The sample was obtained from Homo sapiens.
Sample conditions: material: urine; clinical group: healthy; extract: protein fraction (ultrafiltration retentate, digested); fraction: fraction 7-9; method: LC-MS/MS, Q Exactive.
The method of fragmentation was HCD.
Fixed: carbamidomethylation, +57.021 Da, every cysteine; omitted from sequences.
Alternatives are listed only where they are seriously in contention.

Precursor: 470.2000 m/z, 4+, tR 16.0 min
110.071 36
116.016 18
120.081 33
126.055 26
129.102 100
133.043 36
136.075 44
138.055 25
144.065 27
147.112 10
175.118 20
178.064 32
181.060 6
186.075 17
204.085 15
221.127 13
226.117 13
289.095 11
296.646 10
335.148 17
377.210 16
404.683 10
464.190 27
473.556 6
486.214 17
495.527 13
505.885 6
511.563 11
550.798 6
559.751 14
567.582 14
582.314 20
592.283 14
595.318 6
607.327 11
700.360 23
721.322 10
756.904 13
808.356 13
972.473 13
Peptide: CQGN(+0.98)GNKFYSEKECR
Est. probability: 0.75
Also possible: CQGNGN(+0.98)KFYSEKECR (prob. 0.15)
Too few site-determining ions to place the modification firmly.
Organism: Homo sapiens; Precursor neutral mass: 1876.771 Da
Peaks accounted for for the first candidate:
m/z 175.118: y1 +R
m/z 335.148: y2 +C
m/z 464.190: y3 +E
m/z 592.283: y4 +K
m/z 296.646: y4++
m/z 721.322: y5 +E
m/z 808.356: y6 +S
m/z 404.683: y6++
m/z 486.214: y7++ +Y
m/z 559.751: y8++ +F
m/z 511.563: y12+++
m/z 289.095: b2 +CQ
m/z 133.043: a1
m/z 120.081: immonium F
m/z 136.075: immonium Y